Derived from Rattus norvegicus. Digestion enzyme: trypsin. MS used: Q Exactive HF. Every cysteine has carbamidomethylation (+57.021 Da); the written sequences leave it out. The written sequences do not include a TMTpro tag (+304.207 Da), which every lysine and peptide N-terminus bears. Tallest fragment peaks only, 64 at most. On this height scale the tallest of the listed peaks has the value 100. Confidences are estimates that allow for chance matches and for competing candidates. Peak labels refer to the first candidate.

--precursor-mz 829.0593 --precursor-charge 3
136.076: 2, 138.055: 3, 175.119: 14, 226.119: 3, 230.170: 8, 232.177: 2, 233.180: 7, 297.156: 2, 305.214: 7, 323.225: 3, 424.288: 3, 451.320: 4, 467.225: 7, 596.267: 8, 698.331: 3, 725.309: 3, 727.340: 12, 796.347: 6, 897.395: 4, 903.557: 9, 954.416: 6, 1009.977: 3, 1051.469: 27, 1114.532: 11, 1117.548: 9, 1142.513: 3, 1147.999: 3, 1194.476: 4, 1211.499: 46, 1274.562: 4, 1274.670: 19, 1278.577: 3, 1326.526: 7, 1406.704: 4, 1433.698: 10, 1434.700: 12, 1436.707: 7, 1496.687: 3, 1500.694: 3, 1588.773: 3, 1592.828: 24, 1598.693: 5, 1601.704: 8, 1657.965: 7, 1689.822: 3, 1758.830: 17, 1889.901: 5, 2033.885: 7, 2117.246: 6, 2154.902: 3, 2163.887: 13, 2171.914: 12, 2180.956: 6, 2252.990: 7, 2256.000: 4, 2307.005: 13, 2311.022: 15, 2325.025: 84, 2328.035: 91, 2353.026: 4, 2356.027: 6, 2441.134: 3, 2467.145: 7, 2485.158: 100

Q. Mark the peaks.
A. 2485.16 [precursor] | 1211.50 [y10] | 1051.47 [y9] | 1274.67 [b5] | 1758.83 [y12] | 175.12 [y1] | 727.34 [b3] | 1434.70 [b6] | 596.27 [y4] | 467.23 [y3] | 1326.53 [y11] | 2033.89 [y14] | 305.21 [cleaved tag] | 954.42 [y8] | 796.35 [y6] | 1889.90 [b11] | 1406.70 [a6] | 1194.48 [y10-NH3] | 897.40 [y7] | 1009.98 [b12++] | 725.31 [y5] | 1689.82 [b9] | 424.29 [a1] | 1588.77 [b8] | 136.08 [imm(Y)]

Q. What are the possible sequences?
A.
1. FCN[+0.9840]KDCPGTAEEYER, 99%

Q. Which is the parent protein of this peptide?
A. Cytoplasmic FMR1-interacting protein (Cyfip2, A0A0G2JT63), residues 422 to 436.

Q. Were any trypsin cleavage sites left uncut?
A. Missed sites: 1, after K4.